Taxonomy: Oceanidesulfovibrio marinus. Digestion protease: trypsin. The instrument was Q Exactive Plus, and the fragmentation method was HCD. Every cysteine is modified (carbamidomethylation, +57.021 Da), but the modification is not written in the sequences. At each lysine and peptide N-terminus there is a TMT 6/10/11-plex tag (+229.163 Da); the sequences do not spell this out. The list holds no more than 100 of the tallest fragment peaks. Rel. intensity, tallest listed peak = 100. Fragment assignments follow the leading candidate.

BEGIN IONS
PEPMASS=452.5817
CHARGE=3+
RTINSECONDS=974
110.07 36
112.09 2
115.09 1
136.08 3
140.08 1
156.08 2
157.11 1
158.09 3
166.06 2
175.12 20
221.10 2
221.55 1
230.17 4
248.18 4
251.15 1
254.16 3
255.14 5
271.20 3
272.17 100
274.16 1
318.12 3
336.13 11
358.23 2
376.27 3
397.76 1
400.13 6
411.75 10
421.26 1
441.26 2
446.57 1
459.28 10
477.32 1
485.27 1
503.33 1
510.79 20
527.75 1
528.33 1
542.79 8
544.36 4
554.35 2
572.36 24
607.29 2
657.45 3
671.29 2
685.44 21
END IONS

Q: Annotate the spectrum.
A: 175.12 is y1 +R, 272.17 is y2 +P, 671.29 is y5 +HM[+15.9949]D, 358.23 is b2 +GA, 459.28 is b3 +T, 572.36 is b4 +L, 685.44 is b5 +I, 411.75 is b6 2+ +H, 485.27 is b7 2+ +M[+15.9949], 542.79 is b8 2+ +D, 157.11 is y1-H2O, 158.09 is y1-NH3, 254.16 is y2-H2O, 255.14 is y2-NH3, 607.29 is y5-CH4SO, 441.26 is b3-H2O, 554.35 is b4-H2O, 544.36 is a4, 657.45 is a5, 251.15 is IH internal, 400.13 is HM[+15.9949]D internal, 110.07 is imm H, 112.09 is imm R-NH3, 230.17 is whole tag

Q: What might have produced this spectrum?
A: GATLIHM[+15.9949]DPR
How sure: 99%

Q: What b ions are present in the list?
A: b2, b3, b4, b5, b6, b7 and b8.